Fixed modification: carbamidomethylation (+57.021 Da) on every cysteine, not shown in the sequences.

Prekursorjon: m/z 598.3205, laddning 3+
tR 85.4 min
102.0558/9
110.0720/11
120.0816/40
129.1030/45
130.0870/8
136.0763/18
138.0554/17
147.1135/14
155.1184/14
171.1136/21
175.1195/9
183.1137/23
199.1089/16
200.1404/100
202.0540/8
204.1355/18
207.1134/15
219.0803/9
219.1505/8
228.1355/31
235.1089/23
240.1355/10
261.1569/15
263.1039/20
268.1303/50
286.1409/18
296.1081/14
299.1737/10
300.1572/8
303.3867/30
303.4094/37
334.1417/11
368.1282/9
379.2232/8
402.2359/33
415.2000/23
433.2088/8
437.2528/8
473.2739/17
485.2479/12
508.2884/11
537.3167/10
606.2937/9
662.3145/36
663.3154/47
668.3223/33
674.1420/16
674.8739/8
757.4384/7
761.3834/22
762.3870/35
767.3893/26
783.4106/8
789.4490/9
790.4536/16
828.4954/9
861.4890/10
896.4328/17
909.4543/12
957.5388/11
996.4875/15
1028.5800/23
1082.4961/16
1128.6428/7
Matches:
#1 NIAM(+15.99)GYVAENLKAPGTK 90%
Mods: oxidation on M4
Share of listed intensity explained: 29%
Bonds covered: 8 of 16
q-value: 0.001
Source protein: Aminomethyltransferase (Gcst, Q5BII9)
Position in protein: 363-379
Species: Drosophila melanogaster
Neutral mass: 1791.940 Da
Residues the ladder does not order: N1-I2, M4-V7, N10-K12, P14-T16
Peak identities: imm(E) = 102.0558, y1-H2O = 129.1030, y1-NH3 = 130.0870, imm(Y) = 136.0763, y1 = 147.1135, a2 = 200.1404, b2 = 228.1355, b3 = 299.1737, internal M(+15.99)GY = 368.1282, y4 = 402.2359, y5 = 473.2739, y15++ = 783.4106, y8 = 828.4954, y9 = 957.5388, y10 = 1028.5800
Likely also present: LGEEVCAYVR (2+, m/z 598.30): b2 = 171.1136, y1 = 175.1195, b3 = 300.1572, y3 = 437.2528, y4 = 508.2884, y5 = 668.3223, y6 = 767.3893, y7 = 896.4328, y9 = 1082.4961

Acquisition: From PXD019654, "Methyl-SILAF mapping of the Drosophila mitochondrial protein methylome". Source species: Drosophila melanogaster. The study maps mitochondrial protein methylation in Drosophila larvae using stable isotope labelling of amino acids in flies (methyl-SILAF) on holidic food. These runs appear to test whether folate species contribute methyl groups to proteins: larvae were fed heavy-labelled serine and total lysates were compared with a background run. Digestion: trypsin. These are HCD spectra.